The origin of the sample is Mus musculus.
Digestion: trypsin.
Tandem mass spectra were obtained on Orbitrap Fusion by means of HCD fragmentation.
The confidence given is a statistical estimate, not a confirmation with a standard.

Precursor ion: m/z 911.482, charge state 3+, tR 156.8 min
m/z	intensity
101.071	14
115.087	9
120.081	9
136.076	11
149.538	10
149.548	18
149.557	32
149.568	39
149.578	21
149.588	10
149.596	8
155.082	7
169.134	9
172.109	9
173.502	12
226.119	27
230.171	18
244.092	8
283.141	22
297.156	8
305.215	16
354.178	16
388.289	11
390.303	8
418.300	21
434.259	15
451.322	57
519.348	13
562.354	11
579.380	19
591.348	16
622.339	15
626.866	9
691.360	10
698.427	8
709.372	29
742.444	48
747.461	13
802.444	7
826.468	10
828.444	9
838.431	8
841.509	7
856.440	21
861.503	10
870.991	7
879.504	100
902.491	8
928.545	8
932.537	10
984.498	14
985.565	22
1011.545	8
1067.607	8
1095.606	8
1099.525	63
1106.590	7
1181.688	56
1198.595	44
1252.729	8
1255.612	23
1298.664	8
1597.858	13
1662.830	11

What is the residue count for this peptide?
20 residues.

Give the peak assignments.
451.32 -> y1, 579.38 -> y2, 742.44 -> y3, 841.51 -> y4, 928.55 -> y5, 985.57 -> y6, 1181.69 -> y8, 591.35 -> y8++, 1252.73 -> y9, 626.87 -> y9++, 1106.59 -> y18++, 434.26 -> b1, 622.34 -> b3, 709.37 -> b4, 856.44 -> b5, 984.50 -> b6, 1099.53 -> b7, 1198.60 -> b8, 1255.61 -> b9, 562.35 -> y2-NH3, 1067.61 -> y7-NH3, 691.36 -> b4-H2O, 838.43 -> b5-H2O, 828.44 -> a5, 155.08 -> int. GP, 226.12 -> int. PQ, 244.09 -> int. QD, 283.14 -> int. GPQ, 297.16 -> int. PQA, 354.18 -> int. GPQA, 101.07 -> Q immonium, 120.08 -> F immonium, 136.08 -> Y immonium, 305.22 -> intact tag

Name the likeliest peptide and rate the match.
{"(tmtpro)-ESTSFQDVGPQAPVGSVYQK(tmtpro)": "very strong"}

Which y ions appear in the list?
y1, y2, y3, y4, y5, y6, y8, y9 and y18.

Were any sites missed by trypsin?
It has none.

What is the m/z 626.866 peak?
m/z 626.866: y9++, the last 9 residues (APVGSVYQK), charge 2+.

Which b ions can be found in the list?
b1, b3, b4, b5, b6, b7, b8 and b9.